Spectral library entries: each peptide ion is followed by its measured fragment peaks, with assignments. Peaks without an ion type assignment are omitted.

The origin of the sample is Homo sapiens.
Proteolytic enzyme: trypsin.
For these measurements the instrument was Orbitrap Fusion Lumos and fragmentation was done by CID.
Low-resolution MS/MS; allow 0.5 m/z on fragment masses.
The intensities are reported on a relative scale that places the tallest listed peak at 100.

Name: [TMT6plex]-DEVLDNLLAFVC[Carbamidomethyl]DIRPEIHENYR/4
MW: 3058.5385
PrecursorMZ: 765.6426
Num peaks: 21
458.42 7 b6++
514.74 25 b7++
571.47 23 b8++
573.26 7 b3
607.07 18 b9++ or y9++
664.14 9 y10++
678.17 16 y16+++
680.47 8 b10++
686.46 6 b4
721.49 9 y11++
730.00 6 b11++
801.61 32 y12++
851.02 31 y13++
915.44 20 b6
916.43 9 b6 M+1
924.65 60 y14++
960.17 100 y15++
1016.75 47 y16++
1028.54 16 b7
1171.60 15 b18++
1284.72 16 y21-H2O++
Confidence: 0.99